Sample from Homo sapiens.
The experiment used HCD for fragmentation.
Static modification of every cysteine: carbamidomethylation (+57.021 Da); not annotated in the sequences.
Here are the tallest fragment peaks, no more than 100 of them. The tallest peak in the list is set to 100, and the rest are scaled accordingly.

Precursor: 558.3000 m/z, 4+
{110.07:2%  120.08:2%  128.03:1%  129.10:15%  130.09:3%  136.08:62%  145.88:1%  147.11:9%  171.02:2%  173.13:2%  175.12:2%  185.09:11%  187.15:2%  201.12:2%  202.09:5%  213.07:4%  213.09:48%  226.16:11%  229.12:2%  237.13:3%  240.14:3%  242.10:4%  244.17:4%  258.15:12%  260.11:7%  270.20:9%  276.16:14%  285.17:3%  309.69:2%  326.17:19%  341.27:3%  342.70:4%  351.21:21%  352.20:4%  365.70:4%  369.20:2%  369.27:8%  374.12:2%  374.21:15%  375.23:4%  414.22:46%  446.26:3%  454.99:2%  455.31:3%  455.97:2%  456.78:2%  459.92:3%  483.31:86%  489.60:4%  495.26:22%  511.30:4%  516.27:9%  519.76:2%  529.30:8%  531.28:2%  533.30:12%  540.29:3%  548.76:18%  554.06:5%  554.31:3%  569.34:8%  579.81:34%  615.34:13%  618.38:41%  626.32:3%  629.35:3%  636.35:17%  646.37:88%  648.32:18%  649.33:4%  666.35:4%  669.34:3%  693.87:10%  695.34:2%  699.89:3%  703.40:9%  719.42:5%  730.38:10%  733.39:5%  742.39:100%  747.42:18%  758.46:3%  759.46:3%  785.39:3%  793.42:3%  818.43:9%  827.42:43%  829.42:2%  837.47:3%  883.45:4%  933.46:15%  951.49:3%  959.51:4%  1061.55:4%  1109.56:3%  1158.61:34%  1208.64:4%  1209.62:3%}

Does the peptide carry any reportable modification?
No, nothing to report.

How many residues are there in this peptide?
20 residues.

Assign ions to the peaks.
m/z 742.39: b13 2+
m/z 646.37: b5
m/z 483.31: b4
m/z 136.08: imm. Y
m/z 213.09: internal PD
m/z 618.38: a5
m/z 1158.61: y11
m/z 579.81: y11 2+
m/z 495.26: b13 3+
m/z 326.17: internal PDL
m/z 648.32: y6
m/z 747.42: b6
m/z 636.35: y12 2+
m/z 933.46: y9
m/z 129.10: y1-H2O
m/z 374.21: b6 2+
m/z 276.16: y2
m/z 258.15: y2-H2O
m/z 533.30: y5
m/z 226.16: internal PK
m/z 185.09: internal PD-CO
m/z 693.87: y13 2+
m/z 730.38: b6-NH3
m/z 516.27: y5-NH3
m/z 818.43: y8
m/z 270.20: b2
m/z 147.11: y1
m/z 369.27: b3
m/z 719.42: a6
m/z 733.39: b13-H2O 2+
m/z 554.06: p-NH3 4+
m/z 666.35: internal PDLPKD
m/z 959.51: b8
m/z 1061.55: y10
m/z 365.70: b6-NH3 2+
m/z 375.23: y3
m/z 511.30: internal PKDAV
m/z 130.09: y1-NH3
m/z 626.32: internal PKDAVD
m/z 554.31: p-NH3 4+ M+1
m/z 341.27: a3
m/z 629.35: b5-NH3
m/z 455.31: a4
m/z 446.26: y4
m/z 531.28: y10 2+
m/z 229.12: internal DL
m/z 201.12: internal DL-CO

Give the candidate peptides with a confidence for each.
1) RIVNYTPDLPKDAVDSAVEK - secure